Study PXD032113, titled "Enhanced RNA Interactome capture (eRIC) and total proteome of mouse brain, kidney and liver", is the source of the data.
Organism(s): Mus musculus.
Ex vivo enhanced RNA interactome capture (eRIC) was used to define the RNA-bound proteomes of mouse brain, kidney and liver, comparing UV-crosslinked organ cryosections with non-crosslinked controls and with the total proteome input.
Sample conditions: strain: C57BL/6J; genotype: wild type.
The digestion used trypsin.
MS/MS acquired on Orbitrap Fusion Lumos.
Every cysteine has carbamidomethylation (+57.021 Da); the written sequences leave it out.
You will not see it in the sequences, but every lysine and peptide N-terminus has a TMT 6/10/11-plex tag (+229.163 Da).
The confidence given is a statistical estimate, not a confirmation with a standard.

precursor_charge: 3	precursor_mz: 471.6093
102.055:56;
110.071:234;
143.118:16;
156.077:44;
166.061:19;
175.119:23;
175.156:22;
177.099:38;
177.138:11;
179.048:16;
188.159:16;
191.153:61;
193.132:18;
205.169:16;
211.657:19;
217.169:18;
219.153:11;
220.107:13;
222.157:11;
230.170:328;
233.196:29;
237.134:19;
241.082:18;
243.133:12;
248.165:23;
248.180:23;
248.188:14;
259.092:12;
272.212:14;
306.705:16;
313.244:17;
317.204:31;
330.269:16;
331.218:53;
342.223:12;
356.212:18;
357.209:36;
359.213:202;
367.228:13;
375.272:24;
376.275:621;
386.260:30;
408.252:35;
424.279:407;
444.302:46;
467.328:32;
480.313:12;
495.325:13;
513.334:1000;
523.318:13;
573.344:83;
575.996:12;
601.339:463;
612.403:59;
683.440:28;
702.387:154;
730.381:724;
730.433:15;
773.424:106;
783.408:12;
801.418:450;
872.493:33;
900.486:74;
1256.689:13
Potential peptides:
1) ELEEAVHK (0.99)
Modifications: only the fixed ones; Molecular formula: C57[13C]8H107N13[15N]2O19; Theoretical neutral mass: 1411.8077 Da; Explained intensity: 80%; From protein: GRIP and coiled-coil domain-containing protein 2 (Gcc2, Q8CHG3); Protein positions: 154-161; Species: Mus musculus; Residues the ladder does not order: L2-E3
Annotation:
mz,ion
376.275,y(1)
513.334,y(2)
612.403,y(3)
306.705,y(3)(2+)
683.440,y(4)
342.223,y(4)(2+)
359.213,b(1)
601.339,b(3)
730.381,b(4)
801.418,b(5)
900.486,b(6)
495.325,y(2)-H2O
783.408,b(5)-H2O
331.218,a(1)
444.302,a(2)
573.344,a(3)
702.387,a(4)
773.424,a(5)
872.493,a(6)
237.134,internal VH
241.082,internal EE-H2O
243.133,internal LE
259.092,internal EE
102.055,immonium E
110.071,immonium H
230.170,tag ion